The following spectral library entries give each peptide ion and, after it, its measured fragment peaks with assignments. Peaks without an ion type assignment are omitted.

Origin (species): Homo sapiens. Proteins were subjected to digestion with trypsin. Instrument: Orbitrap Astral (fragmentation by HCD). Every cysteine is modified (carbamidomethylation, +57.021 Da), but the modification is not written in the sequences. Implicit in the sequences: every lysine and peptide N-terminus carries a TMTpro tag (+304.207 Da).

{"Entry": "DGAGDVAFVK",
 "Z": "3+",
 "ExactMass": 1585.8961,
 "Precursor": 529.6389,
 "peak_mz": [120.081, 173.055, 451.318, 548.298, 550.387, 697.460, 720.349, 768.490, 819.412, 890.458],
 "int": [100, 15, 50, 16, 21, 39, 91, 20, 38, 28],
 "label": ["immonium F", "internal GD", "y1", "b3", "y2", "y3", "b5", "y4", "b6", "b7"]}
Est. probability: 99%

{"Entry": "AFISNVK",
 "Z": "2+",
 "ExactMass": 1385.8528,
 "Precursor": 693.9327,
 "peak_mz": [305.213, 348.255, 376.250, 451.320, 495.323, 523.318, 550.386, 608.407, 636.405, 664.430, 723.433, 751.463, 819.466, 837.478, 864.544, 936.551],
 "int": [29, 22, 100, 59, 13, 72, 12, 13, 26, 15, 25, 55, 7, 57, 29, 22],
 "label": ["cleaved tag", "a1", "b1", "y1", "a2", "b2", "y2", "a3", "b3", "y3", "b4", "y4", "b5-H2O", "b5", "y5", "b6"]}
Est. probability: 99%

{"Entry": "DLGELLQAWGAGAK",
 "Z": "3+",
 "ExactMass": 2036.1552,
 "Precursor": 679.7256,
 "peak_mz": [159.091, 242.149, 305.215, 315.144, 420.240, 451.321, 522.353, 579.378, 590.346, 650.412, 691.395, 707.437, 719.391, 804.478, 814.457, 832.471, 945.556, 1073.614, 1144.650],
 "int": [60, 14, 13, 9, 27, 41, 22, 32, 8, 11, 28, 52, 100, 19, 7, 85, 38, 9, 10],
 "label": ["immonium W", "internal LQ", "cleaved tag", "internal AWG", "b1", "y1", "y2", "y3", "b3", "y4", "a4", "y5", "b4", "a5", "b5-H2O", "b5", "b6", "b7", "b8"]}
Est. probability: 99%

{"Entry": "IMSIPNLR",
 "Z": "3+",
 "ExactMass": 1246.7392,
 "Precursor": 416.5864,
 "peak_mz": [158.093, 175.118, 212.102, 305.213, 390.306, 418.299, 482.273, 499.298, 549.336, 618.358, 636.369, 699.421, 749.456],
 "int": [3, 4, 10, 7, 13, 20, 3, 100, 14, 17, 19, 4, 12],
 "label": ["y1-NH3", "y1", "internal PN", "cleaved tag", "a1", "b1", "y4-NH3", "y4", "b2", "b3-H2O", "b3", "y6", "b4"]}
Est. probability: 98%

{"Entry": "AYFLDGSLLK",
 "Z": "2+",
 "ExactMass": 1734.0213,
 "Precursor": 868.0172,
 "peak_mz": [305.214, 348.259, 373.170, 376.250, 451.318, 539.315, 564.403, 590.347, 658.390, 677.487, 686.385, 821.537, 914.501, 1058.555, 1153.627, 1284.714],
 "int": [16, 28, 13, 100, 47, 42, 29, 10, 42, 12, 19, 47, 26, 10, 13, 17],
 "label": ["cleaved tag", "a1", "internal LDGS", "b1", "y1", "b2", "y2", "y8-NH3++", "a3", "y3", "b3", "y5", "b5", "b7", "b8-H2O", "b9"]}
Est. probability: 99%